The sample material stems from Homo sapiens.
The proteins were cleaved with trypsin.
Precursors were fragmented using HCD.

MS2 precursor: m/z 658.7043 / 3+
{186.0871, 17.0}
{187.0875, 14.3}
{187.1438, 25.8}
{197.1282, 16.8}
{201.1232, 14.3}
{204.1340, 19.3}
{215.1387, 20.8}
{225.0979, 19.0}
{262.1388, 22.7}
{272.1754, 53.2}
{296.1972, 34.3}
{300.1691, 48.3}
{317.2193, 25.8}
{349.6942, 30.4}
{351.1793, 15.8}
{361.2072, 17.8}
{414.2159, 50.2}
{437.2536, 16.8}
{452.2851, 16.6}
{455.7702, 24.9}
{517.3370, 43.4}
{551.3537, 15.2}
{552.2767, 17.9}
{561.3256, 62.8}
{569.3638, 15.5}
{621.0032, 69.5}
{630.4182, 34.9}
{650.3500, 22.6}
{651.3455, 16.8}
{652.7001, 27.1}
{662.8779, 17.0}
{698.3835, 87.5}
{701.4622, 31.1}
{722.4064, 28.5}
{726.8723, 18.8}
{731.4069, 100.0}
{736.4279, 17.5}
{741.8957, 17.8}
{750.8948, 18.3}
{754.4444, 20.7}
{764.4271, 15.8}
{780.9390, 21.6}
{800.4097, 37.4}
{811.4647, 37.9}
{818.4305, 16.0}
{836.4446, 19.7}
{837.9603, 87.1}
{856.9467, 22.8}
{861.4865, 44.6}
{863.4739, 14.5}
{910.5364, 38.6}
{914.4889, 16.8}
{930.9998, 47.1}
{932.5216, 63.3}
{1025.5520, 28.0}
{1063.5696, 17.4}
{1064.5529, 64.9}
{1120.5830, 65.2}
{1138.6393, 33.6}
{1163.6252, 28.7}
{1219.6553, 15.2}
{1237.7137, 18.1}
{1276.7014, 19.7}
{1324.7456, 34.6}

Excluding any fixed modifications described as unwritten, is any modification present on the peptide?
Yes, deamidation on N9.

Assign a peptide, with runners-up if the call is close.
IWNVHSVLN[+0.9840]VLHSLVDK - 99%

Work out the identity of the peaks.
y2	262.1388
y3	361.2072
y5	561.3256
y6	698.3835
y6^2	349.6942
y7	811.4647
y8	910.5364
y8^2	455.7702
y9	1025.5520
y10	1138.6393
y11	1237.7137
y12	1324.7456
y12^2	662.8779
y13^2	731.4069
y14^2	780.9390
y15^2	837.9603
y16^2	930.9998
y16^3	621.0032
b2	300.1691
b3	414.2159
b5	650.3500
b7	836.4446
b9	1064.5529
b10	1163.6252
b11	1276.7014
b13^2	750.8948
b16^2	914.4889
y13-18^2	722.4064
b7-18	818.4305
b13-18^2	741.8957
a2	272.1754
precursor-18^3	652.7001
int SL	201.1232
int HS	225.0979
int NVH	351.1793